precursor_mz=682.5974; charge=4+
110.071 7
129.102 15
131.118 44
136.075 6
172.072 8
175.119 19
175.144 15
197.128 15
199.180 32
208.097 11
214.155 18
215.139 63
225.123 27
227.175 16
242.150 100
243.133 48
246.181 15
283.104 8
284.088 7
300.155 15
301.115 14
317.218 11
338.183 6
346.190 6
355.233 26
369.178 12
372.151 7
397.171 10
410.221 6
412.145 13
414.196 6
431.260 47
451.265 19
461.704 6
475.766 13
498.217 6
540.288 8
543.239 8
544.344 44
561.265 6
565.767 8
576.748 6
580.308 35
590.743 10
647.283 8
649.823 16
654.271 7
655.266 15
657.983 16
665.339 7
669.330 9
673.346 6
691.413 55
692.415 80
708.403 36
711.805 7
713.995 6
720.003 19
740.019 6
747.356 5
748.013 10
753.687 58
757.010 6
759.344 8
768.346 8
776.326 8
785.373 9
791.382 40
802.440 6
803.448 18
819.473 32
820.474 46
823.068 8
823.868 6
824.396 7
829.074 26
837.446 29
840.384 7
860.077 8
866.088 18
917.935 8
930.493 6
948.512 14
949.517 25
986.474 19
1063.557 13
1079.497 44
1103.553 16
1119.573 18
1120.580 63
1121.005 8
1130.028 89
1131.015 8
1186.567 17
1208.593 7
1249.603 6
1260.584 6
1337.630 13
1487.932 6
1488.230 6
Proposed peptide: LQLLTGEHRPEDEEELEKELYR with an M+1 precursor
Confidence: fairly high
Other candidates: none in contention
Modified residues: none
Chemical formula: C118H188N32O42
Bonds covered: 15 of 21
Protein match: Metaxin-1 (MTX1, Q13505)
Residues: 300-321
Organism: Homo sapiens
Stretches of unproven order: L1-Q2, G6-E7, R9-D12
Assigned peaks: 110.071 [Imm-H], 136.075 [Imm-Y], 175.119 [y1+], 214.155 [a2+], 225.123 [b2-NH3+], 242.150 [b2+], 338.183 [y2+], 346.190 [y5-NH3++], 355.233 [b3+], 410.221 [y6-H2O++], 451.265 [y3+], 475.766 [y7++], 540.288 [y8++], 580.308 [y4+], 657.983 [y15+++], 669.330 [y10++], 708.403 [y5+], 720.003 [y17+++], 753.687 [y18+++], 824.396 [b14++], 829.074 [y20+++], 837.446 [y6+], 917.935 [y14++], 986.474 [y15++], 1079.497 [y17++], 1130.028 [y18++], 1186.567 [y19++]

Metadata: The specimen is from Homo sapiens. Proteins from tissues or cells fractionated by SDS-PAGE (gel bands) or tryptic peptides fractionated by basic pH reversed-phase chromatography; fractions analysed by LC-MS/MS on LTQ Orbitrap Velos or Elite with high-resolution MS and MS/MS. Recorded for this sample: clinical group: histologically normal; time: adult; material: B cells; extract: basic reversed-phase peptide fractionation; method: basic reversed-phase fractionation, LTQ Orbitrap Elite; fraction: 08. Protease for the digest: trypsin. For these spectra the fragmentation method was HCD.